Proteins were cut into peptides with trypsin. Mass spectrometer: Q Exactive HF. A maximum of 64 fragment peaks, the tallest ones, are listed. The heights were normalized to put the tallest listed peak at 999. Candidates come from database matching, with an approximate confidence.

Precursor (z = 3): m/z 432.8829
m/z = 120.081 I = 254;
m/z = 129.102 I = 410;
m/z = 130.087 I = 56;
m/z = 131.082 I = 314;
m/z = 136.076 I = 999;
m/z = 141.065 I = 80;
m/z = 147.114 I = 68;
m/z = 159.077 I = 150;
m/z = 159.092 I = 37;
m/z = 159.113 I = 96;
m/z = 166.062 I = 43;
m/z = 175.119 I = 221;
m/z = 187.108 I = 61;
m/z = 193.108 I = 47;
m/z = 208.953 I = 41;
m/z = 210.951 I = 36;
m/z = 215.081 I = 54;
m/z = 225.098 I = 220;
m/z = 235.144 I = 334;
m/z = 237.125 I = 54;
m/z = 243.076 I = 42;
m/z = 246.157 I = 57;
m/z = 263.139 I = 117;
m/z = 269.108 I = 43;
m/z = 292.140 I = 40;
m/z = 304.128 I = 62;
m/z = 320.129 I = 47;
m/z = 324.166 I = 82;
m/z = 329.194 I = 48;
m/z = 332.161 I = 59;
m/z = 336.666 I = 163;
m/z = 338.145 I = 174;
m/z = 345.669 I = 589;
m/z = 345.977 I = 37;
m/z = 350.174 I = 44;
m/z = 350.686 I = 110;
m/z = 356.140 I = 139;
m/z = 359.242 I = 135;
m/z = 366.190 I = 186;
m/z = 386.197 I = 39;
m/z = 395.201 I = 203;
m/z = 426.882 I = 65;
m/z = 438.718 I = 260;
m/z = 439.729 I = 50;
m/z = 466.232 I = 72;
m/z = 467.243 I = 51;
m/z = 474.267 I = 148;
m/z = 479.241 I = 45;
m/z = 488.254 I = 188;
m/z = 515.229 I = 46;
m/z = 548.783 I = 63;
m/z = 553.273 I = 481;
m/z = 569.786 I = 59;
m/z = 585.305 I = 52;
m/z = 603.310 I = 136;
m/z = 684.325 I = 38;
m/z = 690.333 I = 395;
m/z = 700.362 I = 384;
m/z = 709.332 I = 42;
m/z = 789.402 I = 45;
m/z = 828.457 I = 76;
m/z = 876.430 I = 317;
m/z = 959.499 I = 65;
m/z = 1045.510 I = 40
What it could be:
1) GTYVSVHSSGFR 99%
Modified residues: none | Theoretical neutral mass: 1295.6258 Da | Matched intensity: 65% | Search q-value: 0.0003 | Precursor neutral mass: 1295.627 Da | Residues whose order the peaks leave open: G1-T2, S8-F11
Identified fragments: {"y1 +R": 175.119, "y5": 553.273, "y6 +H": 690.333, "y6^2": 345.669, "y7 +V": 789.402, "y7^2": 395.201, "y8 +S": 876.430, "y8^2": 438.718, "y9^2 +V": 488.254, "y10^2 +Y": 569.786, "b2 +GT": 159.077, "y6-H2O^2": 336.666, "y7-H2O^2": 386.197, "b2-H2O": 141.065, "b3-H2O": 304.128, "a2": 131.082, "precursor-H2O^3": 426.882, "internal VS-CO": 159.113, "internal VS": 187.108, "internal HS": 225.098, "internal YV-CO": 235.144, "internal YV": 263.139, "internal SVH": 324.166, "internal YVS-H2O": 332.161, "internal YVS": 350.174, "imm F": 120.081, "imm Y": 136.076}